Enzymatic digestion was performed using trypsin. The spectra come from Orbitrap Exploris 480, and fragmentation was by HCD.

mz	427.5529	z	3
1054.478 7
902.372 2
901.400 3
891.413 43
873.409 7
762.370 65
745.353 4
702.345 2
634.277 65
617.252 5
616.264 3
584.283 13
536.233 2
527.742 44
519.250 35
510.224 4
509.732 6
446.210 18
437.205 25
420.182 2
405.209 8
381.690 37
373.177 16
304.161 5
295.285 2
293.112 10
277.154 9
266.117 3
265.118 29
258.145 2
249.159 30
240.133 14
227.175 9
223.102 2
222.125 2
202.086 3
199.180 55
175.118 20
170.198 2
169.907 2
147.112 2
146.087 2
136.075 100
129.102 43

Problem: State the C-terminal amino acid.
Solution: R, arginine.

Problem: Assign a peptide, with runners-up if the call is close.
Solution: ILYEKDNTER (99%)

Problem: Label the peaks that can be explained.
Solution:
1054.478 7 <y8>
902.372 2 <?>
901.400 3 <?>
891.413 43 <y7>
873.409 7 <y7-H2O>
762.370 65 <y6>
745.353 4 <?>
702.345 2 <?>
634.277 65 <y5>
617.252 5 <y5-NH3>
616.264 3 <y5-H2O>
584.283 13 <y9++>
536.233 2 <internal YEKD>
527.742 44 <y8++>
519.250 35 <y4>
510.224 4 <?>
509.732 6 <?>
446.210 18 <y7++>
437.205 25 <y7-H2O++>
420.182 2 <?>
405.209 8 <y3>
381.690 37 <y6++>
373.177 16 <y6-NH3++>
304.161 5 <y2>
295.285 2 <?>
293.112 10 <internal YE>
277.154 9 <internal LY>
266.117 3 <?>
265.118 29 <internal YE-CO>
258.145 2 <internal EK>
249.159 30 <internal LY-CO>
240.133 14 <internal EK-H2O>
227.175 9 <b2>
223.102 2 <?>
222.125 2 <?>
202.086 3 <?>
199.180 55 <a2>
175.118 20 <y1>
170.198 2 <?>
169.907 2 <?>
147.112 2 <?>
146.087 2 <?>
136.075 100 <imm Y>
129.102 43 <?>

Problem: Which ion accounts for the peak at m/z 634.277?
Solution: m/z 634.277 is assigned as y5, that is, the last 5 residues (DNTER), charge 1+.

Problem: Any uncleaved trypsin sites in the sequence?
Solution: n = 1; after K5.